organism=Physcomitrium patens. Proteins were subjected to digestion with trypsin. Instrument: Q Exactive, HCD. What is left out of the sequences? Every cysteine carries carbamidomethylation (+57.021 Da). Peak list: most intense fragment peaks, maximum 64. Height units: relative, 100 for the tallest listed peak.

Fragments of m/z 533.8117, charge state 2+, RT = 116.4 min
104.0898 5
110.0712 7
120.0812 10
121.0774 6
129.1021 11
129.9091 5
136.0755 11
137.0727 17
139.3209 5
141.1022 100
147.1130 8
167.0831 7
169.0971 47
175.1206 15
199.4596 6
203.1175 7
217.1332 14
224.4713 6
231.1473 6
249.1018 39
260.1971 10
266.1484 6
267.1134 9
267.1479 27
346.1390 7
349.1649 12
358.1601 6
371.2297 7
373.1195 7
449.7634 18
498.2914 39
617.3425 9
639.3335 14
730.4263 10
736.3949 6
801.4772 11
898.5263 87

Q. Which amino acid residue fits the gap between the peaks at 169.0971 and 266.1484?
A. The observed gap, 97.0513, agrees with the residue mass of proline (P), 97.0528.

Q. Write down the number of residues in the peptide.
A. Residues: 10.

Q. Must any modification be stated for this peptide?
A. None to report.

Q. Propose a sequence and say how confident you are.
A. APPALVEELK (confident)

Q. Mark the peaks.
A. 141.1022 (a2), 898.5263 (y8), 169.0971 (b2), 498.2914 (y9^2), 449.7634 (y8^2), 639.3335 (int. PALVEE), 129.1021 (y1-H2O), 801.4772 (y7), 260.1971 (y2), 730.4263 (y6), 617.3425 (y5), 147.1130 (y1), 371.2297 (y3-H2O), 358.1601 (int. VEE), 266.1484 (b3)

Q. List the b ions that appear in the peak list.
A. b2 and b3.

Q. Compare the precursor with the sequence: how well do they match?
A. The error is +1.7 ppm, given a calculated m/z of 533.8108.